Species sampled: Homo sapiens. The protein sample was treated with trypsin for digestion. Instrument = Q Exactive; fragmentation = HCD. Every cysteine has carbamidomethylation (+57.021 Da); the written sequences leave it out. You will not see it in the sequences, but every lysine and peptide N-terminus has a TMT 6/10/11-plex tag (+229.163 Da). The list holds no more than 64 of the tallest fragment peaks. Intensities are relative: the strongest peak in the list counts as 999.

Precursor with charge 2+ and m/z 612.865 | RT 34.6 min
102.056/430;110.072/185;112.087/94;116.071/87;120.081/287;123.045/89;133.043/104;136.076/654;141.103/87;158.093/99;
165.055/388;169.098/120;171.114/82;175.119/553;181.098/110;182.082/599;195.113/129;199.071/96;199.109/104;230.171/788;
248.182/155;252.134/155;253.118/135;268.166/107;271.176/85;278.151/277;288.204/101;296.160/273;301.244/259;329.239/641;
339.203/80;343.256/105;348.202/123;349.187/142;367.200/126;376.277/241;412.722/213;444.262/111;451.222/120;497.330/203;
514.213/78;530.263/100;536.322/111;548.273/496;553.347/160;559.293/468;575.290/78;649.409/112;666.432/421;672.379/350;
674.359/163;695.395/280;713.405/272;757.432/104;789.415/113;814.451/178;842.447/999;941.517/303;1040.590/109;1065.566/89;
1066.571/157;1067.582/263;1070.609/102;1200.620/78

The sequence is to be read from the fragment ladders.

Precursor neutral mass is 1223.715 Da (m/z 612.865, charge state 2+).

y series from the C-terminal end, starting value H2O + H+ (19.018):
y1 175.119: +156.101 = R
y2 288.204: +113.085 = L/I
y(n) 553.347: +265.143 = residues left unassigned
y(n) 666.432: +113.085 = L/I
Final y -> MH+: 558.29 = residues left unassigned

b ions: N-terminus first, starting mass one proton (1.007):
b1 329.239: +328.232 = V with the terminal +229.16
b2 444.262: +115.023 = D
b3 559.293: +115.031 = D
b4 672.379: +113.086 = L/I

Sequence with mass gaps: VDDL<gap 265.143>LR. L = Leu or Ile.

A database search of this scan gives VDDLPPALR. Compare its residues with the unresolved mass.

265.143 = PPA (calculated 265.143)
The peptide's calculated mass is 1223.708 Da.

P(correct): 99%
Annotated peaks: {"112.09": "R-NH3 immonium", "158.09": "y1-NH3", "175.12": "y1", "230.17": "intact tag", "271.18": "y2-NH3", "288.20": "y2", "301.24": "a1", "329.24": "b1", "444.26": "b2", "536.32": "y5-NH3", "553.35": "y5", "559.29": "b3", "649.41": "y6-NH3", "666.43": "y6", "672.38": "b4"}